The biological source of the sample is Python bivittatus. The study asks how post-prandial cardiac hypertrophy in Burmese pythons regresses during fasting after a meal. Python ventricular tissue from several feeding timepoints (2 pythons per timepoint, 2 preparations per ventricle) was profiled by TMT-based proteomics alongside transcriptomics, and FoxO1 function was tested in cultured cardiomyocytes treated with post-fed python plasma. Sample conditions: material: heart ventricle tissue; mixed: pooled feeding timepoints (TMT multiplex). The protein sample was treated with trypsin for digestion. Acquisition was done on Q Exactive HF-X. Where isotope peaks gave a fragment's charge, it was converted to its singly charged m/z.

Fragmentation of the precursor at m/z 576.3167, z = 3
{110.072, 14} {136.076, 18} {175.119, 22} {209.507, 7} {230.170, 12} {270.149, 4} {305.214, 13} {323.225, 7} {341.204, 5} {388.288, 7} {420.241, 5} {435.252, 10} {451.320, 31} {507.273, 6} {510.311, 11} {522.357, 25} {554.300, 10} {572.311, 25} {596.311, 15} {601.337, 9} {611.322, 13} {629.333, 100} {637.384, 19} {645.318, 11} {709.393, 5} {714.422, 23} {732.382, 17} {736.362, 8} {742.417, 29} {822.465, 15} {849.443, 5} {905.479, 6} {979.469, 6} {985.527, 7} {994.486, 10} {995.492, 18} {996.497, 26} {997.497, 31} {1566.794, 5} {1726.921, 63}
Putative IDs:
* (+304.21)-NH(+15.99)GLYGQDAK(+304.21), probability 30%
* something unlisted, probability 70%
Neutral mass: 1725.928 Da
Ion assignments: 451.320: y1, 522.357: y2, 637.384: y3, 822.465: y5, 985.527: y6, 572.311: b2, 629.333: b3, 742.417: b4, 905.479: b5, 554.300: b2-H2O, 611.322: b3-H2O, 601.337: a3, 714.422: a4, 110.072: immonium H, 136.076: immonium Y, 305.214: tag ion